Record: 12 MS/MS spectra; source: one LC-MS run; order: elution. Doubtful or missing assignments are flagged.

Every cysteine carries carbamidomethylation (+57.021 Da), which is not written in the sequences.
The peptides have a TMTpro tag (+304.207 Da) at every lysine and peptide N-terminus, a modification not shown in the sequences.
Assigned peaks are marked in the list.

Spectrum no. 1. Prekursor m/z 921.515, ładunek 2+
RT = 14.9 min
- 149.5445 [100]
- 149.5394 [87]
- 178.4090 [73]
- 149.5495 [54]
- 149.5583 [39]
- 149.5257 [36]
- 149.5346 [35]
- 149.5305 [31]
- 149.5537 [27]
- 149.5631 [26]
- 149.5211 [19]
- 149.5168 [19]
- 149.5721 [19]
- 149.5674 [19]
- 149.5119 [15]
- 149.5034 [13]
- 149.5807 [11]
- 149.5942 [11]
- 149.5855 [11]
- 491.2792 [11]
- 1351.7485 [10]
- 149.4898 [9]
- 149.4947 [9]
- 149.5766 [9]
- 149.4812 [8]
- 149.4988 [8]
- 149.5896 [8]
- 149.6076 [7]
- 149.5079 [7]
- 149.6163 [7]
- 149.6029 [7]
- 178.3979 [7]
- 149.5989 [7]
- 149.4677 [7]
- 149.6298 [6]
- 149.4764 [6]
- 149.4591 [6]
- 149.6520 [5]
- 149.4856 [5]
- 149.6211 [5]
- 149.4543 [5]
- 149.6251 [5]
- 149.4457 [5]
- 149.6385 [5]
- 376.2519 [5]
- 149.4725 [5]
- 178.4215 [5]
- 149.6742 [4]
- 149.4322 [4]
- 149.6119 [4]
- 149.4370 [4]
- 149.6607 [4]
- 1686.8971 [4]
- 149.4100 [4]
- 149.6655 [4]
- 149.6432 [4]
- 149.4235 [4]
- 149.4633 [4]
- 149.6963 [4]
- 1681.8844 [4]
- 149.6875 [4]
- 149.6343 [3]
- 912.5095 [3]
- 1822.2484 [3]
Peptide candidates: no confident match

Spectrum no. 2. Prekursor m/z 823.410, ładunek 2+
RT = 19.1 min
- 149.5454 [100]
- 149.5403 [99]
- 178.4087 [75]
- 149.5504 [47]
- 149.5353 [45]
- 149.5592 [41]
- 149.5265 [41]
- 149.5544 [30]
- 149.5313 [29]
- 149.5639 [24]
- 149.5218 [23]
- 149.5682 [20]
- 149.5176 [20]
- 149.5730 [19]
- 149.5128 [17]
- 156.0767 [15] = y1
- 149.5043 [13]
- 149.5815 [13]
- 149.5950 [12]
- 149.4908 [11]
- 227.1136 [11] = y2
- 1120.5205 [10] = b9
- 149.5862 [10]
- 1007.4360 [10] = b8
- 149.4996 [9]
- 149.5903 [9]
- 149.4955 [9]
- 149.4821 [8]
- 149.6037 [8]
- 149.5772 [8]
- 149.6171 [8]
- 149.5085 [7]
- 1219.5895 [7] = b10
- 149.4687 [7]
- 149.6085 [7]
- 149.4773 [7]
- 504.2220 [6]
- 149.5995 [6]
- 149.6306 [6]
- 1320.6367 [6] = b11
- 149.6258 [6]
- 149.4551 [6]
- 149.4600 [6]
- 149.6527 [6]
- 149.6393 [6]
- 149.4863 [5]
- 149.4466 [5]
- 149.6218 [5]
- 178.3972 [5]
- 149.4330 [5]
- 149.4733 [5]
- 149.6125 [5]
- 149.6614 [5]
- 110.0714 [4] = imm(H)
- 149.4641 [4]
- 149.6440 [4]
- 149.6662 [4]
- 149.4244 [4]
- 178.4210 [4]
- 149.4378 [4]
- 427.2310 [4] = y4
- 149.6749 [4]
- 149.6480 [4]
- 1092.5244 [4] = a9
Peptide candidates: {"CGGPGCGGLVTVAH": "75%"}

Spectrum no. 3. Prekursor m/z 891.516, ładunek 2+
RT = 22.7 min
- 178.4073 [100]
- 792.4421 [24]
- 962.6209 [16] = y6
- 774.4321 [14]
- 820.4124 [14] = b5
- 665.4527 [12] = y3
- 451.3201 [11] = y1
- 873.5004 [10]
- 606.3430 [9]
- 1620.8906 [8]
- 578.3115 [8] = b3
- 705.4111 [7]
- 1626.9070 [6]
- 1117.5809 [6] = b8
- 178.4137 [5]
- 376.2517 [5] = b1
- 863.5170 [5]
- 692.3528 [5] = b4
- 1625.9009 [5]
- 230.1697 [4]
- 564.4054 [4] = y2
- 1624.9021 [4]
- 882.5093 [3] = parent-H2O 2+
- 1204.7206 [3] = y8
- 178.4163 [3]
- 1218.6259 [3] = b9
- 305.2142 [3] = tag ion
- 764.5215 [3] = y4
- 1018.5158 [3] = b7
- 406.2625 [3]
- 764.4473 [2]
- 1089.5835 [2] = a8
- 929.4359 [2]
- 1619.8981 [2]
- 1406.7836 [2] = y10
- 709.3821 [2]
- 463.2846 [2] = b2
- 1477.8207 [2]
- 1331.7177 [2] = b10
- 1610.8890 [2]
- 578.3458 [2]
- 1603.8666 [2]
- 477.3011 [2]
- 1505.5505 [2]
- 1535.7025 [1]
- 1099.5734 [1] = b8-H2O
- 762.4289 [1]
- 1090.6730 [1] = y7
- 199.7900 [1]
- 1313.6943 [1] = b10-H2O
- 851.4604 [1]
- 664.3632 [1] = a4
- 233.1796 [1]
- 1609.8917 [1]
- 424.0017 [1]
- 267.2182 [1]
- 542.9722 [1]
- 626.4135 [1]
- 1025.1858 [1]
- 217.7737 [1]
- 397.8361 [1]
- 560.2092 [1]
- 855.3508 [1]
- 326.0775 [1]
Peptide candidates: {"ASDNQPTVTIK": "99%"}
Elemental formula: C65[13C]14H134N16[15N]4O25
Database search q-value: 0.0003
Protein match: Endoplasmic reticulum chaperone BiP (HSPA5, P11021)
Position in protein: 454-464
Peptide ends: one end was not made by the enzyme
Order not fixed by the main ion series: P6-T7

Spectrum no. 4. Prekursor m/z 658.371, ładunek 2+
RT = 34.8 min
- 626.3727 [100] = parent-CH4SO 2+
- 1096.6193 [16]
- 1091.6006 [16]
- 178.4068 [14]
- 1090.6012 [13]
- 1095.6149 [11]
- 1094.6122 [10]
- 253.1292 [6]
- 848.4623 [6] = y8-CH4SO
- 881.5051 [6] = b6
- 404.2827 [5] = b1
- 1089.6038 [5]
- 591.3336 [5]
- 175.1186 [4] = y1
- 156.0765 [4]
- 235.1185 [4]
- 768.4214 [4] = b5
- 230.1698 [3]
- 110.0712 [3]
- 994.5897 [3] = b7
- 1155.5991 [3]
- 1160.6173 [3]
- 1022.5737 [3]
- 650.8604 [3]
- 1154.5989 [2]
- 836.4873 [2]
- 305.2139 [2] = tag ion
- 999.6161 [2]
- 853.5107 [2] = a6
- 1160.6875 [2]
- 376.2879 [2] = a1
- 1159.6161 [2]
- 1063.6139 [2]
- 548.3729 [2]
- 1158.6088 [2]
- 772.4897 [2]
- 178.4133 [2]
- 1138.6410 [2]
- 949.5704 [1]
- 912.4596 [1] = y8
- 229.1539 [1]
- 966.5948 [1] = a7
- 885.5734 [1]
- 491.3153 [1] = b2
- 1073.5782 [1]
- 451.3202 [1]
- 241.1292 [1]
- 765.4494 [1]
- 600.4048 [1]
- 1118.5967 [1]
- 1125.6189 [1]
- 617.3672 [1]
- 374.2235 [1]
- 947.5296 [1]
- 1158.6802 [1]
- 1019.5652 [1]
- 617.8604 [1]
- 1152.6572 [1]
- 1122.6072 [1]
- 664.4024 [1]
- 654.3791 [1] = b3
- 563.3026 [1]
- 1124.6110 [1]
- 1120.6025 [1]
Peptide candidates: {"VSYGGLLM(+15.99)R": "75%"}

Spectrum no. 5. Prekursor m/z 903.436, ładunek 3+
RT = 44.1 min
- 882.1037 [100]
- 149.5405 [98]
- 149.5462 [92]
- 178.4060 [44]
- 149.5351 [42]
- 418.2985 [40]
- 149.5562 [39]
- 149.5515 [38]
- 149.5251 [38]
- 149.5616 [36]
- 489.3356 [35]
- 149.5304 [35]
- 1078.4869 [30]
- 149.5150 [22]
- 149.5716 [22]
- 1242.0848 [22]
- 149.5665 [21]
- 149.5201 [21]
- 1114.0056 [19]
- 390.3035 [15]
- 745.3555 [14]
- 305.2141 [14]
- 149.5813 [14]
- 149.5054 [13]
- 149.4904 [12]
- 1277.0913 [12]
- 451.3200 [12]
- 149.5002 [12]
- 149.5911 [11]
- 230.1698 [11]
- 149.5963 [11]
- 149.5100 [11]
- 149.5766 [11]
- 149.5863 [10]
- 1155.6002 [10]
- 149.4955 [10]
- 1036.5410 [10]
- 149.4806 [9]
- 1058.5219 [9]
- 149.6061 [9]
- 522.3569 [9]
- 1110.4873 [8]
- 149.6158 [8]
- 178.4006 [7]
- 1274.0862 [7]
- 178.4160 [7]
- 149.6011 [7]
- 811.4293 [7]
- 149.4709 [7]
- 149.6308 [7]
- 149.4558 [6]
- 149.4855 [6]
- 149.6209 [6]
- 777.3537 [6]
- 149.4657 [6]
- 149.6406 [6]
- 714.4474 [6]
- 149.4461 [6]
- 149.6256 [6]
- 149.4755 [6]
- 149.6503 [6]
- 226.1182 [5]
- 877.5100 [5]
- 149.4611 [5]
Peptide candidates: unknown

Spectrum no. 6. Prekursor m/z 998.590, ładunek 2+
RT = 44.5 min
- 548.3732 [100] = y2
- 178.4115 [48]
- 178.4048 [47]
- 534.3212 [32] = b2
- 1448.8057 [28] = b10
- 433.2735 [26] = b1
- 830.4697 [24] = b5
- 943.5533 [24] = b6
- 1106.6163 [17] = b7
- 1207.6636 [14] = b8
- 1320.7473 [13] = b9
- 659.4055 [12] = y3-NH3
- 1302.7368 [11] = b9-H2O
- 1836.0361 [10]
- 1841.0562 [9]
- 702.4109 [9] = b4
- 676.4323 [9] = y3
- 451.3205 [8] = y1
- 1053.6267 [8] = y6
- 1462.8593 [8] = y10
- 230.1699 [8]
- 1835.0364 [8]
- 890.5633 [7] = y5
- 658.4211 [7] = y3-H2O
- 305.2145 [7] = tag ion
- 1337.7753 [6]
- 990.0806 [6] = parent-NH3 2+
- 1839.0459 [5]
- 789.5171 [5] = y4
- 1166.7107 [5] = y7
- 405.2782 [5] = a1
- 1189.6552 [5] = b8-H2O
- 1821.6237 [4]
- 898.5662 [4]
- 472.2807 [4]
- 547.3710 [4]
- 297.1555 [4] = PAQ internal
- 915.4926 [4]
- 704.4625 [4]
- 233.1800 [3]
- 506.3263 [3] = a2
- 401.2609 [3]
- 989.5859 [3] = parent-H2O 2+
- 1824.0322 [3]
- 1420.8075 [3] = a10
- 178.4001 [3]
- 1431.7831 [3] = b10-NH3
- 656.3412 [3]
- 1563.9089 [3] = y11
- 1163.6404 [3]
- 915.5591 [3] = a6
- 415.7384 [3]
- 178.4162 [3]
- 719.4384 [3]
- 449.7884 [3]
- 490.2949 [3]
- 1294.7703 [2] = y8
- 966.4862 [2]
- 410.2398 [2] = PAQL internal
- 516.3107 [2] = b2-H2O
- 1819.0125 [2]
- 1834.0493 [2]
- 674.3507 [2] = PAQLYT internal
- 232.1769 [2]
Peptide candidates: {"QTPAQLYTLQPK": "99%"}
Elemental formula: C79[13C]14H152N18[15N]4O25
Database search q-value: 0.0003
Protein match: Bifunctional purine biosynthesis protein ATIC (ATIC, P31939)
Position in protein: 214-225
Peptide ends: one end was not made by the enzyme
Order not fixed by the main ion series: P3-A4

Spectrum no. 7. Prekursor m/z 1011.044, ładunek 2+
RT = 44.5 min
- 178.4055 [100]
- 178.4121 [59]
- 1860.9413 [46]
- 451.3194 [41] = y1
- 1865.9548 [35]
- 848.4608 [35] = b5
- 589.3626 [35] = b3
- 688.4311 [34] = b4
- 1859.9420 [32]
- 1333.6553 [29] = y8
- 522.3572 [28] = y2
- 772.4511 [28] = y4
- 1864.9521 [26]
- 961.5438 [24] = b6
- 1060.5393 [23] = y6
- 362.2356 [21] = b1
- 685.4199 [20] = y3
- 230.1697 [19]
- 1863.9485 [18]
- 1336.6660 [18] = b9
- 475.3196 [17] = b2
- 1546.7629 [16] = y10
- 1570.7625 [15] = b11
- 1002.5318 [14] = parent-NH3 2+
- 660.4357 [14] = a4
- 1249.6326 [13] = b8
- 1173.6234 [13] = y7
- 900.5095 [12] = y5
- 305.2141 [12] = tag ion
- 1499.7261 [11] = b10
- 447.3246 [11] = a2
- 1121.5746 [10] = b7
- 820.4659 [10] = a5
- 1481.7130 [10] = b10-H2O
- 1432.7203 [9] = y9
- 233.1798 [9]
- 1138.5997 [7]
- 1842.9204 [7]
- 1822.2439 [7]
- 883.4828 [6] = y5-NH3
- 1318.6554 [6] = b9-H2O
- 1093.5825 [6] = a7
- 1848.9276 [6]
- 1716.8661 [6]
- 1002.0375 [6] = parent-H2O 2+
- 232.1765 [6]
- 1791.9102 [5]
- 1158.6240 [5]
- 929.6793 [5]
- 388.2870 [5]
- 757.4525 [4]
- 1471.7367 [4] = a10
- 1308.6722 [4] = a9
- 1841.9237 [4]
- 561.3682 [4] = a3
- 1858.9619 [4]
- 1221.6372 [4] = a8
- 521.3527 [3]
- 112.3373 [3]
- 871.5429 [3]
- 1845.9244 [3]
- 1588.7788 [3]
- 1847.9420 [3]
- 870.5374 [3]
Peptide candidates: {"GINVCLCQSYAK": "99%"}
Elemental formula: C75[13C]14H147N19[15N]4O25S2
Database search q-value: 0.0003
Protein match: Aspartate aminotransferase, mitochondrial (GOT2, P00505)
Position in protein: 268-279
Peptide ends: one end was not made by the enzyme
Order not fixed by the main ion series: none

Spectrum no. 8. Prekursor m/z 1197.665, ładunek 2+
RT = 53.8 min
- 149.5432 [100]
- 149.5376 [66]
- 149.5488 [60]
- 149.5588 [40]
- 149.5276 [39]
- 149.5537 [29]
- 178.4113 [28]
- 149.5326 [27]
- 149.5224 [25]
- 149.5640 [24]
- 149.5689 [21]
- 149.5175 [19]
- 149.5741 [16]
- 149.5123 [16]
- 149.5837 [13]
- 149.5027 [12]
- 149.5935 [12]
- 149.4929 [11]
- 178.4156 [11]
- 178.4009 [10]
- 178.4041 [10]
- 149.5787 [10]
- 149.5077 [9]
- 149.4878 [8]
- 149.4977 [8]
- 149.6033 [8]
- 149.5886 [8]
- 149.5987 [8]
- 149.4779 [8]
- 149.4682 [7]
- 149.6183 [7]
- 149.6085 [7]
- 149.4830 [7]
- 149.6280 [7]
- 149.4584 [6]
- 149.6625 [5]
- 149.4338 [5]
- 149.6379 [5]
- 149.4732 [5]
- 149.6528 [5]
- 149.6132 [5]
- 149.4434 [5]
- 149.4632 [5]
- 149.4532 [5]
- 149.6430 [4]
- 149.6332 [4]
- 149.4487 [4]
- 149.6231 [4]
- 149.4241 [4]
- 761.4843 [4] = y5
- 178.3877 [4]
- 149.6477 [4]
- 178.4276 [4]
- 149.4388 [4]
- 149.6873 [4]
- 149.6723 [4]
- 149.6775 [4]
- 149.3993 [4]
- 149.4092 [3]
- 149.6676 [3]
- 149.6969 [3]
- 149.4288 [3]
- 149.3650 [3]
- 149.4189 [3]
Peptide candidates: {"SAELQAALAM(+15.99)EPTPGGVK": "60%"}

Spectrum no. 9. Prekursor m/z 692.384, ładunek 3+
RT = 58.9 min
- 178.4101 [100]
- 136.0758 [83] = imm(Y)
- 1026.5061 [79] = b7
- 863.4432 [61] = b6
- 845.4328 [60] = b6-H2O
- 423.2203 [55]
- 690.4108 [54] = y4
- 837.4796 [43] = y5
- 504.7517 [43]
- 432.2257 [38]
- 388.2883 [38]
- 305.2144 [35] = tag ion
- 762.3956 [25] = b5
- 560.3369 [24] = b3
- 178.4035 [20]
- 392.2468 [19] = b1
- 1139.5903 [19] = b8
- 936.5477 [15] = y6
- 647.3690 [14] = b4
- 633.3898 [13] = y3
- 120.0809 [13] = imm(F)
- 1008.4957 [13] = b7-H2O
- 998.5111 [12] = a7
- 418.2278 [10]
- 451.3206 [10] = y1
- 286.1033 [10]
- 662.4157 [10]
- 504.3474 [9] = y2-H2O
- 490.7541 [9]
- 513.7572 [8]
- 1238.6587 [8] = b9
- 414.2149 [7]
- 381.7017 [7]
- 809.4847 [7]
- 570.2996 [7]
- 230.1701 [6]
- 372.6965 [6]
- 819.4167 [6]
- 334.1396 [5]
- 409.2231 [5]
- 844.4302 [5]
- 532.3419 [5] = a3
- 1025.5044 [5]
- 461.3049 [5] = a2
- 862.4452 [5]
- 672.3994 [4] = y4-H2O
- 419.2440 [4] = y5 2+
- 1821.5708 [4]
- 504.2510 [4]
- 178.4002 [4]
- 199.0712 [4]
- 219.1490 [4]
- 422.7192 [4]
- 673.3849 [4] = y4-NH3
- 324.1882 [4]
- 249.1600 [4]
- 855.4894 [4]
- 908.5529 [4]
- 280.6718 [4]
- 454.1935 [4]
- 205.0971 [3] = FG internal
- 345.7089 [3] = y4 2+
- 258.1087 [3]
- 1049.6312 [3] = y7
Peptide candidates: {"SPASDTYIVFGE(-18.01)AK": "80%"}

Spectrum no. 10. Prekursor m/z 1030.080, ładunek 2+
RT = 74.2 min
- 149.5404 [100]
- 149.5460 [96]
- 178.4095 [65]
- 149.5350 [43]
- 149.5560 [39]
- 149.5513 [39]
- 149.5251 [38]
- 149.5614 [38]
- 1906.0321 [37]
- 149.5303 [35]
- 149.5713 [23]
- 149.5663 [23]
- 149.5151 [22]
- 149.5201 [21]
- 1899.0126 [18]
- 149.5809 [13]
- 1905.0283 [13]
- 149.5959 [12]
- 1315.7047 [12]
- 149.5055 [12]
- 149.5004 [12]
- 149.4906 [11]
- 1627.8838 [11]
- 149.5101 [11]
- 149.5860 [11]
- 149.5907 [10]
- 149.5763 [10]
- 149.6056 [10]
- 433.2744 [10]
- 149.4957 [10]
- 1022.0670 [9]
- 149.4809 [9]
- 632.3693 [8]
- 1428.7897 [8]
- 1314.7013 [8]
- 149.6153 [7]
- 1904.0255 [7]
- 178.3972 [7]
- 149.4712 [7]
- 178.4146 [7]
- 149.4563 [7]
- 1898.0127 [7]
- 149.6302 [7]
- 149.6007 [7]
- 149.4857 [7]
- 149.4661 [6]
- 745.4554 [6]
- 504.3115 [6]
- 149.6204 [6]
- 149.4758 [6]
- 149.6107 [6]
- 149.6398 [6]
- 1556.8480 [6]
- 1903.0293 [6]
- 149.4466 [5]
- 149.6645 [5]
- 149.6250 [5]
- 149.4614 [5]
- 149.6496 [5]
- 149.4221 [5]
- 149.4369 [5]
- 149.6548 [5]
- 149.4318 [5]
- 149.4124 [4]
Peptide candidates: no reliable match

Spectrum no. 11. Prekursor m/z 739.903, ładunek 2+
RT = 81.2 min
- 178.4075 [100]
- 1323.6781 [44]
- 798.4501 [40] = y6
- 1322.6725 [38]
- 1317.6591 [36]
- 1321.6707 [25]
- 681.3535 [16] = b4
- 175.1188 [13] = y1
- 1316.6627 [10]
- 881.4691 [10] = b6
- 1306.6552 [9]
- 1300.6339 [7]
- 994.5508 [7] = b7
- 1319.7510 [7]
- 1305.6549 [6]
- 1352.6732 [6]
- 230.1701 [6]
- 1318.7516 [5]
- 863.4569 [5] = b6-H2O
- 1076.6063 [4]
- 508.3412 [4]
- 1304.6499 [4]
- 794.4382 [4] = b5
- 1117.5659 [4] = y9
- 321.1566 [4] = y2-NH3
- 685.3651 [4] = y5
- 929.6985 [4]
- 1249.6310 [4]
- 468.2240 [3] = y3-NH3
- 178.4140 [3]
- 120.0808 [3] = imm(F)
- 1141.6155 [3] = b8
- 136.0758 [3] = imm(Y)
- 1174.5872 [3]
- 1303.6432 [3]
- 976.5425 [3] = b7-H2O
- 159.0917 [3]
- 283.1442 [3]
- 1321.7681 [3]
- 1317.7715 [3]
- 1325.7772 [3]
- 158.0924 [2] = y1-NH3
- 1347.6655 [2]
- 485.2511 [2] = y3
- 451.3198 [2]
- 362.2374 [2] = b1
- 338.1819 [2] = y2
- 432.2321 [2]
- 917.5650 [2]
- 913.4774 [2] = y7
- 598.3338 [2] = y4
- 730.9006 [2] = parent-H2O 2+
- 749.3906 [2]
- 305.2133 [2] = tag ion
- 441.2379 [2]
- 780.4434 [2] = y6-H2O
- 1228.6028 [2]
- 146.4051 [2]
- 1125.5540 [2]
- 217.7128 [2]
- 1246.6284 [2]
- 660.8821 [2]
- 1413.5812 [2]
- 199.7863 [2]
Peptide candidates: {"GGFDISLFYR": "99%"}
Elemental formula: C64[13C]7H104N14[15N]2O18
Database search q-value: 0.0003
Protein match: X-ray repair cross-complementing protein 6 (XRCC6, P12956)
Position in protein: 209-218
Peptide ends: one end was not made by the enzyme
Order not fixed by the main ion series: G2-F3

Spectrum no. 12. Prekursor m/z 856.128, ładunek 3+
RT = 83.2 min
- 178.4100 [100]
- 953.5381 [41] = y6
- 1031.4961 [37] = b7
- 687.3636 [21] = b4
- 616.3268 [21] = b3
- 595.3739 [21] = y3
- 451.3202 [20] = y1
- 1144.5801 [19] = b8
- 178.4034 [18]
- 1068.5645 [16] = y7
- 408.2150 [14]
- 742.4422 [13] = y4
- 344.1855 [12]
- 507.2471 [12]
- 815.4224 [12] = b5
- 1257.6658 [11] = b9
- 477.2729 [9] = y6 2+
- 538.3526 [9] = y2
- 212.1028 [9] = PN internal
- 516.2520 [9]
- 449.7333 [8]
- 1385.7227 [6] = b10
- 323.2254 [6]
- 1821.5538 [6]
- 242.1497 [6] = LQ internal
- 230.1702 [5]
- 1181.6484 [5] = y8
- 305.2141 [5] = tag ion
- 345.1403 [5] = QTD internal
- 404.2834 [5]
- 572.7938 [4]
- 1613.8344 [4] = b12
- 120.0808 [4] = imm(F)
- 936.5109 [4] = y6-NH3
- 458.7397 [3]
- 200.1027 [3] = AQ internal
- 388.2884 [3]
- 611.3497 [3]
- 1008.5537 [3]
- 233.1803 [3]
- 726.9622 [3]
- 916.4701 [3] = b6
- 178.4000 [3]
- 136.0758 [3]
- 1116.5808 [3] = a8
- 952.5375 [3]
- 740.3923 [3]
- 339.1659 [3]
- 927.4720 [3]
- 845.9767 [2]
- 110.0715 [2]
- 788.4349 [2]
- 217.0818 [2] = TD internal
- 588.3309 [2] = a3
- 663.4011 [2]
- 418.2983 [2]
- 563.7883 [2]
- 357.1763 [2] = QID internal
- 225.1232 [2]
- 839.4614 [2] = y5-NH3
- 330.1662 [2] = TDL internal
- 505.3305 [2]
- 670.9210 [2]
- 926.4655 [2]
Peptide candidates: {"D(-18.01)DVAQTDLLQIDPNFGSK": "45%", "DD(-18.01)VAQTDLLQIDPNFGSK": "45%"}
Positional isomers that this scan does not fully resolve.
Protein match: Amino acid transporter heavy chain SLC3A2 (SLC3A2, P08195)
Position in protein: 270-287

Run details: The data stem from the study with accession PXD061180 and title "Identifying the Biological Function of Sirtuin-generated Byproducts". The sample is from Homo sapiens. Recorded for this sample: strain: HCT116; material: cell lysate; extract: soluble fraction after 48-58 °C heat gradient; multiplexed treatments: water control, O-acetyl-ADP-ribose, ADP-ribose, nicotinamide, NAD, AMP (1 mM each). Protease used: trypsin. Run on Orbitrap Fusion Lumos, fragmented with HCD.